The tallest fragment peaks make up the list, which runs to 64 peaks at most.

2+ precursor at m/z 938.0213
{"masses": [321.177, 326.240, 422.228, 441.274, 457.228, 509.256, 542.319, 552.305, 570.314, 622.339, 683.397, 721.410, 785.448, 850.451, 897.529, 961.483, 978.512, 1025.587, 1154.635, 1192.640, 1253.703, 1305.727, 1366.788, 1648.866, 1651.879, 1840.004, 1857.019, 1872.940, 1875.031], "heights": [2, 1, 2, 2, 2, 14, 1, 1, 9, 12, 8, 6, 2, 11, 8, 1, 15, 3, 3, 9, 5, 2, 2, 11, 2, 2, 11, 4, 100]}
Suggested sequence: IIVDELK(hib)QEVISTSSK
Match confidence: highly likely
PTMs: hydroxyisobutyrylation on K7; Theoretical neutral mass: 1874.0248 Da; Precursor mass error: +1.7 ppm; Backbone bonds with an ion: 12 of 15; From protein: Small ribosomal subunit protein RACK1 (Rack1, P68040); Location: 265-280; Organism: Mus musculus; Measured neutral mass: 1874.028 Da; Order taken from the database: S14-K16
What each peak is: precursor 1875.03; y9 978.51; y5 509.26; y6 622.34; y14 1648.87; y8 850.45; y10 1192.64; b5 570.31; b7 897.53; b6 683.40; y7 721.41; b10 1253.70; b8 1025.59; b9 1154.64; b11 1366.79; y11 1305.73; y3 321.18; b4 441.27; y4 422.23; IVDE internal 457.23; y9-NH3 961.48; a5 542.32; b3 326.24; b5-H2O 552.31

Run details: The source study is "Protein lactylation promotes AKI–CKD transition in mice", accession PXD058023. Sample from Mus musculus. Conditions of this sample: material: kidney. Enzyme: trypsin. Acquisition was done on timsTOF Pro. Fragment m/z values are singly charged equivalents where a charge could be assigned, and as recorded otherwise.